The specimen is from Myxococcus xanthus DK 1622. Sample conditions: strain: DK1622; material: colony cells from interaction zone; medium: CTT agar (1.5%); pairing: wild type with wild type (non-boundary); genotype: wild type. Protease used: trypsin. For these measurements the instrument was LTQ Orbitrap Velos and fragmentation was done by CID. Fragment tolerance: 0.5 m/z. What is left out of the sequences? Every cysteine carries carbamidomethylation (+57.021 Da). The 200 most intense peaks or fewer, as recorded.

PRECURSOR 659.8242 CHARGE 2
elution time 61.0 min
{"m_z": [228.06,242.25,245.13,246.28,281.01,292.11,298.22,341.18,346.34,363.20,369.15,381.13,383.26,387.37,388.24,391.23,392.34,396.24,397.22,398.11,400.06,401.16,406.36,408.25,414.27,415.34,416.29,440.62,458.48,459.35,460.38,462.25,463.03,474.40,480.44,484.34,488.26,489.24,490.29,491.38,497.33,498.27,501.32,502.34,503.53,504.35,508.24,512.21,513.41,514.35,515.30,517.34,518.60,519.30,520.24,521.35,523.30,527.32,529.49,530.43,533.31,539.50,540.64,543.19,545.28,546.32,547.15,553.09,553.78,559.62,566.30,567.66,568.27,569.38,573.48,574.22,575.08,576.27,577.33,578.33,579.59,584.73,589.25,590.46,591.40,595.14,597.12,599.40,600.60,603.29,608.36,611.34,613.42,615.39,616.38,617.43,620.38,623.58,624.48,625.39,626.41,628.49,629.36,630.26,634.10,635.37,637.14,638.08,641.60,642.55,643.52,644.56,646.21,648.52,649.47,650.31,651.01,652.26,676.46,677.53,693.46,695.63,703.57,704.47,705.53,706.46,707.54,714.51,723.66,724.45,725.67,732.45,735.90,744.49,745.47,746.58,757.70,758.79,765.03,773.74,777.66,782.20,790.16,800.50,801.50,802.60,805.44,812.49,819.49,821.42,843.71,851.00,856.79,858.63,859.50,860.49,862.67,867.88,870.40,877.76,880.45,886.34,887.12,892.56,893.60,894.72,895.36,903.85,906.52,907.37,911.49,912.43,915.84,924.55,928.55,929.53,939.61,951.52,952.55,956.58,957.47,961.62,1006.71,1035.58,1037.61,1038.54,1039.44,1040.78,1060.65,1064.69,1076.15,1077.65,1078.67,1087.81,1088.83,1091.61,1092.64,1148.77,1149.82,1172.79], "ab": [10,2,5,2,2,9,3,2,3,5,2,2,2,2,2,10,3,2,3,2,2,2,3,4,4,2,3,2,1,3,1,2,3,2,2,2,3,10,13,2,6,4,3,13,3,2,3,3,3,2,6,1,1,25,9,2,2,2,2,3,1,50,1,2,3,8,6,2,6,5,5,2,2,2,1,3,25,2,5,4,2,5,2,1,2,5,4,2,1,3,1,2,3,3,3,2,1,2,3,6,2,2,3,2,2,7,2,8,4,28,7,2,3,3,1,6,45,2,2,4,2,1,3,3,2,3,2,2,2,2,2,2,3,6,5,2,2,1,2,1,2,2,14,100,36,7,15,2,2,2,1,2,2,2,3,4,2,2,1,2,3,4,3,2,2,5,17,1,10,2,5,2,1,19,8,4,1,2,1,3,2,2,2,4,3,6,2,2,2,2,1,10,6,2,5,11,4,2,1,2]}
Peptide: LNYQPPGWSEK - very high, 98%
PTMs: none; Chemical formula: C61H87N15O18; Mass error: -1.1 ppm; Explained intensity: 31%; Bond coverage: 5 of 10; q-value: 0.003; Taxon: Myxococcus xanthus; Precursor neutral mass: 1317.634 Da; Residues the ladder does not order: L1-N2, P6-W8, S9-K11
Peak identities:
* 800.50 = y7
* 651.01 = precursor-H2O++
* 801.50 = y7 isotope
* 519.30 = b4
* 502.34 = b4-NH3
* 1091.61 = y9
* 391.23 = b3
* 228.06 = b2
* 520.24 = b4 isotope
* 928.55 = y8
* 911.49 = y8-NH3
* 1092.64 = y9 isotope
* 929.53 = y8 isotope
* 392.34 = b3 isotope
* 501.32 = b4-H2O
* 616.38 = b5
* 956.58 = b8
* 503.53 = b4-NH3 isotope
* 957.47 = b8 isotope
* 912.43 = y8-NH3 isotope
* 617.43 = b5 isotope